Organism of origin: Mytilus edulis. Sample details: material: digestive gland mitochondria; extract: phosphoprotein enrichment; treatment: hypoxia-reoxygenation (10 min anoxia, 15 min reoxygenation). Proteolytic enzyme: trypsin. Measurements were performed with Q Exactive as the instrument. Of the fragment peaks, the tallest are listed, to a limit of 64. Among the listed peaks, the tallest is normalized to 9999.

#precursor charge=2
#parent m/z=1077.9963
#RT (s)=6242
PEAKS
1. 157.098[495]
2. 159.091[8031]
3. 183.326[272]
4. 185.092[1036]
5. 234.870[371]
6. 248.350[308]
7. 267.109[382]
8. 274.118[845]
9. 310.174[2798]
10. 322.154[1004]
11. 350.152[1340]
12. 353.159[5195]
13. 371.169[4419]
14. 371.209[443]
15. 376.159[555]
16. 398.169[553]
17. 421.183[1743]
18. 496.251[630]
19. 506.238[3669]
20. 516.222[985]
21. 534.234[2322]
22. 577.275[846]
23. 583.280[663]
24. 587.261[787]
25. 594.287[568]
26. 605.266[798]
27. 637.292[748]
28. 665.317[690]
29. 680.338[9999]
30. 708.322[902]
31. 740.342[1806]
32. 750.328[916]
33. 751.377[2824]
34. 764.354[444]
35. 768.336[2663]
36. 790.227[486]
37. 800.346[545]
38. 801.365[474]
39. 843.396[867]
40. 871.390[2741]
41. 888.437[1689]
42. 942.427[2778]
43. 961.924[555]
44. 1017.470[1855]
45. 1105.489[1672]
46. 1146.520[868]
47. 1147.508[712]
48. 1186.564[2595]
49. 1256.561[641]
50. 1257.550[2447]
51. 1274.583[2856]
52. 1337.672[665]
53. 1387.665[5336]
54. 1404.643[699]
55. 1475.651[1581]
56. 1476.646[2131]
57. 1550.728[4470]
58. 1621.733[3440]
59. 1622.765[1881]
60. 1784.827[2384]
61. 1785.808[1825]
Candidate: PSWYAYIQEEHAPSWYK (fairly confident)
Modified residues: none | Explained intensity: 79% | Cleavages seen: 14 of 16 | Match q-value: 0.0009 | Order not shown by the fragments: P1-S2, Y16-K17
Matched peaks: 157.098: a2, 159.091: Imm-W, 185.092: b2, 267.109: internal EH, 274.118: internal SW, 310.174: y2, 322.154: internal WY-CO, 350.152: internal WY, 353.159: b3-H2O, 371.169: b3, 398.169: internal YAY, 421.183: internal WYA, 496.251: y3, 506.238: a4, 516.222: b4-H2O, 534.234: b4, 577.275: a5, 583.280: y4, 587.261: b5-H2O, 605.266: b5, 680.338: y5, 740.342: a6, 750.328: b6-H2O, 751.377: y6, 768.336: b6, 888.437: y7, 1017.470: y8, 1146.520: y9, 1256.561: y10-H2O, 1257.550: y10-NH3, 1274.583: y10, 1387.665: y11, 1404.643: b11, 1475.651: b12, 1476.646: b12 13C, 1550.728: y12, 1621.733: y13, 1784.827: y14